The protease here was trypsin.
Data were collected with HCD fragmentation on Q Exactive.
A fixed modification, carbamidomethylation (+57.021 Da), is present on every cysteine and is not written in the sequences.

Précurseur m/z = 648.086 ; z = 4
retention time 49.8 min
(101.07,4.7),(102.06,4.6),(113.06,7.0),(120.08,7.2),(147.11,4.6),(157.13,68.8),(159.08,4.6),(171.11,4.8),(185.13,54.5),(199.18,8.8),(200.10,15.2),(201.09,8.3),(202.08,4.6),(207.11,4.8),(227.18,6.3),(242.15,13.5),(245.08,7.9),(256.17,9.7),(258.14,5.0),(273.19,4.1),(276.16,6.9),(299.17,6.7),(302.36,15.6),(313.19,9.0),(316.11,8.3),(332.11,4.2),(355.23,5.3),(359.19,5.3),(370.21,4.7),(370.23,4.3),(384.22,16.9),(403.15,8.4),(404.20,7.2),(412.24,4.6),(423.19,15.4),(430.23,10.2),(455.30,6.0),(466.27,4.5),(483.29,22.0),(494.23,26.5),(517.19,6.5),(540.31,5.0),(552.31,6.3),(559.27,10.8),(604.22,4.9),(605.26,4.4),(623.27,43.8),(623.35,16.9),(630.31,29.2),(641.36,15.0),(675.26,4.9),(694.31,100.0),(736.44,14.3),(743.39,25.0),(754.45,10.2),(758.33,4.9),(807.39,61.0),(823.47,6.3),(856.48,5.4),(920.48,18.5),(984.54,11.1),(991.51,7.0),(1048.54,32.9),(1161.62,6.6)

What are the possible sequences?
AIAQVGTISANSDEAIGAIIAEAM[Oxidation]EK 99%

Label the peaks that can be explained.
147.11 [y1]; 276.16 [y2]; 423.19 [y3]; 494.23 [y4]; 623.27 [y5]; 694.31 [y6]; 807.39 [y7]; 404.20 [y7++]; 920.48 [y8]; 991.51 [y9]; 1048.54 [y10]; 1161.62 [y11]; 185.13 [b2]; 256.17 [b3]; 384.22 [b4]; 483.29 [b5]; 540.31 [b6]; 641.36 [b7]; 754.45 [b8]; 258.14 [y2-H2O]; 359.19 [y3-CH4SO]; 430.23 [y4-CH4SO]; 559.27 [y5-CH4SO]; 605.26 [y5-H2O]; 630.31 [y6-CH4SO]; 743.39 [y7-CH4SO]; 856.48 [y8-CH4SO]; 984.54 [y10-CH4SO]; 466.27 [b5-NH3]; 623.35 [b7-H2O]; 736.44 [b8-H2O]; 823.47 [b9-H2O]; 157.13 [a2]; 455.30 [a5]; 159.08 [GT internal]; 171.11 [IG internal]; 199.18 [II-CO internal]; 200.10 [AQ internal]; 201.09 [EA internal]; 202.08 [NS internal]; 227.18 [II internal]; 242.15 [AIG internal]; 245.08 [DE internal]; 299.17 [AQV internal]; 313.19 [IAQ internal]; 316.11 [DEA internal]; 332.11 [SDE internal]; 355.23 [IGAI internal]; 403.15 [SDEA internal]; 101.07 [immonium Q]; 102.06 [immonium E]

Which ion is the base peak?
The annotation at m/z 694.31 is y6, which stands for the last 6 residues (AEAMEK), charge 1+.